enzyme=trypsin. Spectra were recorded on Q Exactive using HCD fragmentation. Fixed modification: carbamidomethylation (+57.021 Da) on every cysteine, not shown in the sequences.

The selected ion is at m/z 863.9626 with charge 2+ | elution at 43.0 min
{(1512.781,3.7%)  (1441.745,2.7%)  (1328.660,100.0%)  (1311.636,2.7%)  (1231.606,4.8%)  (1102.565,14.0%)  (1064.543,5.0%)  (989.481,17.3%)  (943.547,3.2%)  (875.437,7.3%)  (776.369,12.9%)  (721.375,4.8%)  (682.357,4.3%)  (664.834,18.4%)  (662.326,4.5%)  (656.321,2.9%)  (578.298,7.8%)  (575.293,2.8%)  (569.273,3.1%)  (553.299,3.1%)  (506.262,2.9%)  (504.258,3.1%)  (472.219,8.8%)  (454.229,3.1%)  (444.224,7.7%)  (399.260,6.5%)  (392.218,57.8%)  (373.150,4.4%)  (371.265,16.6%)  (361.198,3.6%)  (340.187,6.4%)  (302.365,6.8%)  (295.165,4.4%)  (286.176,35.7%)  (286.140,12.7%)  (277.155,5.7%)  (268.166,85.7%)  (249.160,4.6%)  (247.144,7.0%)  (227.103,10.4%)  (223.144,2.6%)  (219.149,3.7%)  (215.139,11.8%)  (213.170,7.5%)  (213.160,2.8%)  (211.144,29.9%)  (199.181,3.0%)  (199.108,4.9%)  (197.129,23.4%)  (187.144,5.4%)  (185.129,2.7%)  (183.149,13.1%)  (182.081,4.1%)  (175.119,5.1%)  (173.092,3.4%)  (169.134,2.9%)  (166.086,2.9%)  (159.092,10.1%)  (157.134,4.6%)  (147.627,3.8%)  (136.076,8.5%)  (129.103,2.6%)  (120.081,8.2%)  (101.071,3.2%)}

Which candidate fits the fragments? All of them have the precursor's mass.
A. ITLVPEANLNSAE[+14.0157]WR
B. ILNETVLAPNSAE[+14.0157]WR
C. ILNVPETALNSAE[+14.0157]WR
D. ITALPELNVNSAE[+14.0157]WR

Option D. For the b and y ions, the match counts are 8 for A, 6 for B, 6 for C and 18 for D.

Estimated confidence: fairly high
Ions assigned: 157.134: int AL-28; 159.092: imm(W); 173.092: int TA; 175.119: y1; 183.149: int LP-28; 185.129: int AL; 187.144: a2; 197.129: b2-18; 199.108: int PE-28; 211.144: int LP; 215.139: b2; 227.103: int PE; 268.166: b3-18; 286.176: b3; 340.187: int LPE; 361.198: y2; 371.265: a4; 399.260: b4; 454.229: int PELN; 504.258: y3; 553.299: int PELNV; 575.293: y4; 656.321: y11-17^2; 662.326: y5; 664.834: y11^2; 721.375: y12^2; 776.369: y6; 875.437: y7; 989.481: y8; 1102.565: y9; 1231.606: y10; 1311.636: y11-17; 1328.660: y11; 1441.745: y12; 1512.781: y13